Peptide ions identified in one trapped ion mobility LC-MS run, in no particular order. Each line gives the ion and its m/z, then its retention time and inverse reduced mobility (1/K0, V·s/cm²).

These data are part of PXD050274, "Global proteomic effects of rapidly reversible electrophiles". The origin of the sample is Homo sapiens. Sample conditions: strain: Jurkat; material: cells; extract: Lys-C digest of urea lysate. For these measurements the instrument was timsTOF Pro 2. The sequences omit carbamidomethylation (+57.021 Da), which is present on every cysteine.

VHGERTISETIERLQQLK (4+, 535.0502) RT 32.6 min; 1/K0 = 0.833
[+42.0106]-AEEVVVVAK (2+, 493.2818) RT 32.6 min; 1/K0 = 0.818
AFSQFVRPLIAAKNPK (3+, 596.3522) RT 31.5 min; 1/K0 = 0.861
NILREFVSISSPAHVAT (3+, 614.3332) RT 38.5 min; 1/K0 = 0.792
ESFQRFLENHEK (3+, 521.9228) RT 27.6 min; 1/K0 = 0.746
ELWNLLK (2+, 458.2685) RT 40.5 min; 1/K0 = 0.764
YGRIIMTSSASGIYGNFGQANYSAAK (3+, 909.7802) RT 34.3 min; 1/K0 = 0.961
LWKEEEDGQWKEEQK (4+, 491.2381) RT 22.6 min; 1/K0 = 0.771
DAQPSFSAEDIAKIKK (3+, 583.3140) RT 28.3 min; 1/K0 = 0.820
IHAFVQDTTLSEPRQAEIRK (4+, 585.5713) RT 25.5 min; 1/K0 = 0.833
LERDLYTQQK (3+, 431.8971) RT 18.9 min; 1/K0 = 0.708
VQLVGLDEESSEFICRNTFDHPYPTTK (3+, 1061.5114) RT 37.9 min; 1/K0 = 1.114
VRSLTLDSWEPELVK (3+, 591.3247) RT 37.8 min; 1/K0 = 0.867
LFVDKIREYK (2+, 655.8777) RT 26.7 min; 1/K0 = 0.943
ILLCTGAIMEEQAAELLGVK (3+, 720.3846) RT 51.3 min; 1/K0 = 0.931
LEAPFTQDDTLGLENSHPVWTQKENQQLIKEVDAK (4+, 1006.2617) RT 37.5 min; 1/K0 = 1.099
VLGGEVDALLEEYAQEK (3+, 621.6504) RT 45.3 min; 1/K0 = 0.854
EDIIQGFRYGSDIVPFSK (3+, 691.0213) RT 40.8 min; 1/K0 = 0.850
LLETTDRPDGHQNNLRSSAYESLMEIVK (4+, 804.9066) RT 37.2 min; 1/K0 = 0.981
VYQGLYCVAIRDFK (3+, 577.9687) RT 36.4 min; 1/K0 = 0.834
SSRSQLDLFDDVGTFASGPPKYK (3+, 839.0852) RT 37.9 min; 1/K0 = 1.038
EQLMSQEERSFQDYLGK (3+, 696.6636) RT 35.1 min; 1/K0 = 0.859
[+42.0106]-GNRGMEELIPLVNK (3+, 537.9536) RT 40.0 min; 1/K0 = 0.786
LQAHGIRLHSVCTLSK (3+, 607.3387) RT 22.5 min; 1/K0 = 0.831
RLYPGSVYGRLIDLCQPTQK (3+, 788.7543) RT 34.6 min; 1/K0 = 0.929
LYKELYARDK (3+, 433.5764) RT 19.6 min; 1/K0 = 0.710
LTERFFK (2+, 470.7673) RT 25.2 min; 1/K0 = 0.813
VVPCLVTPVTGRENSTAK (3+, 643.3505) RT 28.5 min; 1/K0 = 0.887
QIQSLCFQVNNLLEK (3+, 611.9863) RT 41.3 min; 1/K0 = 0.836
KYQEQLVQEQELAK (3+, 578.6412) RT 24.7 min; 1/K0 = 0.809
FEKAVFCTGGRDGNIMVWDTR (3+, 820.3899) RT 40.0 min; 1/K0 = 0.895
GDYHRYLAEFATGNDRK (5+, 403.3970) RT 28.4 min; 1/K0 = 0.721
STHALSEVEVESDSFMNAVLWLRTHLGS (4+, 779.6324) RT 53.7 min; 1/K0 = 0.916
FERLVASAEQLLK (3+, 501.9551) RT 36.4 min; 1/K0 = 0.746
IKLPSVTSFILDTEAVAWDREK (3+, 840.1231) RT 47.5 min; 1/K0 = 1.027
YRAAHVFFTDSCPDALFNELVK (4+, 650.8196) RT 42.4 min; 1/K0 = 0.895
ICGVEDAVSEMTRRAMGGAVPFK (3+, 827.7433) RT 41.9 min; 1/K0 = 0.996
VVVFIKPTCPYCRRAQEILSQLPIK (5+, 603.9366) RT 40.1 min; 1/K0 = 0.845
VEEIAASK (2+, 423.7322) RT 16.5 min; 1/K0 = 0.728
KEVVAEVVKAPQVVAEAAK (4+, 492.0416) RT 29.6 min; 1/K0 = 0.806
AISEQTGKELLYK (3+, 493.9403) RT 25.9 min; 1/K0 = 0.770
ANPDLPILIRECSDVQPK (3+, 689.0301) RT 35.0 min; 1/K0 = 0.888
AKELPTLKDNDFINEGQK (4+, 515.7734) RT 28.4 min; 1/K0 = 0.799